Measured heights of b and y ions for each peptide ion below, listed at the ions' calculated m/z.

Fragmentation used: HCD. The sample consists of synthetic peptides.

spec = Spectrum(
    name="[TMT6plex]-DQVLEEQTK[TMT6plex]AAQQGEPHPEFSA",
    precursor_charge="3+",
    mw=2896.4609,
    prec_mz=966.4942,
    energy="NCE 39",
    peakList=[(177.087,26,"y2+"),(324.155,26,"y3+"),(345.197,95,"b1+"),(473.256,100,"b2+"),(550.251,57,"y5+"),(572.324,97,"b3+"),(685.408,60,"b4+"),(687.310,3,"y6+"),(765.432,55,"b9++"),(800.951,53,"b10++"),(814.451,53,"b5+"),(836.470,36,"b11++"),(900.499,38,"b12++"),(943.493,31,"b6+"),(964.528,19,"b13++"),(993.039,26,"b14++"),(1057.560,45,"b15++"),(1071.552,17,"b7+"),(1172.600,12,"b8+"),(1174.616,3,"b17++")]
)

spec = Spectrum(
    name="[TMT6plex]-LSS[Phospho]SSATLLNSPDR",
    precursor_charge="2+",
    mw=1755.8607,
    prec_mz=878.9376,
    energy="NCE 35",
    peakList=[(175.119,100,"y1+"),(343.254,79,"b1+"),(387.199,22,"y3+"),(430.286,28,"b2+"),(474.231,21,"y4+"),(588.274,14,"y5+"),(701.358,12,"y6+"),(814.442,16,"y7+"),(915.489,10,"y8+"),(986.527,12,"y9+"),(1073.559,13,"y10+"),(1160.591,23,"y11+")]
)

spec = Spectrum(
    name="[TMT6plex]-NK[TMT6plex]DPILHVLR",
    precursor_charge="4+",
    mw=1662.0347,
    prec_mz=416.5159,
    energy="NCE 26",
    peakList=[(175.119,4,"y1+"),(262.669,18,"y4++"),(288.203,7,"y2+"),(319.211,7,"y5++"),(351.239,5,"b2++"),(387.271,20,"y3+"),(408.753,100,"b3++"),(424.279,25,"y7++"),(426.264,5,"b7+++"),(457.279,27,"b4++"),(459.287,1,"b8+++"),(513.821,47,"b5++"),(524.330,29,"y4+"),(570.363,30,"b6++"),(637.414,20,"y5+"),(638.893,1,"b7++"),(750.498,2,"y6+")]
)